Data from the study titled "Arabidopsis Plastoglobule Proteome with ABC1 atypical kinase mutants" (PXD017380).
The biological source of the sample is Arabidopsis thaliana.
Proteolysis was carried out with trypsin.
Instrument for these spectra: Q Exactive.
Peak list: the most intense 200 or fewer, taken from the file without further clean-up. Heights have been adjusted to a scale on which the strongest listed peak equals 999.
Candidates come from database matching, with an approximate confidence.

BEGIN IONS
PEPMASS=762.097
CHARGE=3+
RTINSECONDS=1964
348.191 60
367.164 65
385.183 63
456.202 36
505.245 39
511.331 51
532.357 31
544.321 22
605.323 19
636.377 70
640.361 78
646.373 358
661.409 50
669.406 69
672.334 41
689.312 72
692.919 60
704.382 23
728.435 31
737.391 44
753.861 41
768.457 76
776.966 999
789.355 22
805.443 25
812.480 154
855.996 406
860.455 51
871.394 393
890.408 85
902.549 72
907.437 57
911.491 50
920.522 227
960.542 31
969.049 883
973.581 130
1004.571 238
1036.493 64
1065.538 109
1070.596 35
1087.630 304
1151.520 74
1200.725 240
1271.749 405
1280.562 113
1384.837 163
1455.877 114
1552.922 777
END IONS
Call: LYAPESAPALALNAQIEKTKR
P(correct): 0.99
Other contenders: none
Elemental formula: C102H170N28O31
Matched intensity: 78%
Backbone bonds with an ion: 15 of 20
Neutral mass: 2283.269 Da
Ions assigned:
| m/z | ion |
|---|---|
| 348.191 | b3 |
| 532.357 | y4 |
| 544.321 | y9^2+ |
| 636.377 | y11^2+ |
| 646.373 | y18^3+ |
| 661.409 | y5 |
| 692.919 | y12^2+ |
| 728.435 | y13^2+ |
| 768.457 | y14-17^2+ |
| 776.966 | y14^2+ |
| 812.480 | y15^2+ |
| 855.996 | y16^2+ |
| 902.549 | y7 |
| 920.522 | y17^2+ |
| 960.542 | y18-17^2+ |
| 969.049 | y18^2+ |
| 973.581 | y8 |
| 1004.571 | y19^2+ |
| 1070.596 | y9-17 |
| 1087.630 | y9 |
| 1200.725 | y10 |
| 1271.749 | y11 |
| 1384.837 | y12 |
| 1455.877 | y13 |
| 1552.922 | y14 |